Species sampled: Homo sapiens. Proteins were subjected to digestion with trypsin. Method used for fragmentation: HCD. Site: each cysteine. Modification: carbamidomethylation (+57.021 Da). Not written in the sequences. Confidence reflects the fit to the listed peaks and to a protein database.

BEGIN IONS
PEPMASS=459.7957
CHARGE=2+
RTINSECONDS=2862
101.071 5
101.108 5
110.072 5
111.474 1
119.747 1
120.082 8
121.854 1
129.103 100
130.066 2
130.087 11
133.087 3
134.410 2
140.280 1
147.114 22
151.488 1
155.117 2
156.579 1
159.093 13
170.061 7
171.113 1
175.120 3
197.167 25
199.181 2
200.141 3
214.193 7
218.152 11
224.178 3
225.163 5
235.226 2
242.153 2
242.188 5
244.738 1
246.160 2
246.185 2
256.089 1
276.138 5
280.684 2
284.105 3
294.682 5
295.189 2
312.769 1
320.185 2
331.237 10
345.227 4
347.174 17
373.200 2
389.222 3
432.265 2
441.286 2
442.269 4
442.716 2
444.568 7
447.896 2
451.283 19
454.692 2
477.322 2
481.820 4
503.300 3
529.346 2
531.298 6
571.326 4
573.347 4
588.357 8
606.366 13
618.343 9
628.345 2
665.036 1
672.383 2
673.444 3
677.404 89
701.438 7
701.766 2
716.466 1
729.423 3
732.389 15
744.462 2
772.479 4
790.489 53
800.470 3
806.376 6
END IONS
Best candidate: KIAFQLAK
Chance of being right: 99%
Next best: none in contention
Formula: C44H75N11O10 | Error: +7.6 ppm | From protein: Supervillin (SVIL, O95425) | Neutral mass: 917.577 Da
Ions assigned: {"147.114": "y1 +K", "218.152": "y2 +A", "331.237": "y3 +L", "606.366": "y5 +FQ", "677.404": "y6 +A", "790.489": "y7 +I", "242.188": "b2 +KI", "588.357": "b5 +AFQ", "294.682": "b5^2", "701.438": "b6 +L", "772.479": "b7 +A", "129.103": "y1-H2O", "130.087": "y1-NH3", "200.141": "y2-H2O", "441.286": "y4-H2O", "442.269": "y4-NH3", "224.178": "b2-H2O", "225.163": "b2-NH3", "571.326": "b5-NH3", "101.108": "a1", "214.193": "a2", "673.444": "a6", "451.283": "precursor-NH3^2", "242.153": "internal QL", "276.138": "internal FQ", "347.174": "internal AFQ", "389.222": "internal FQL", "101.071": "Imm-Q", "120.082": "Imm-F"}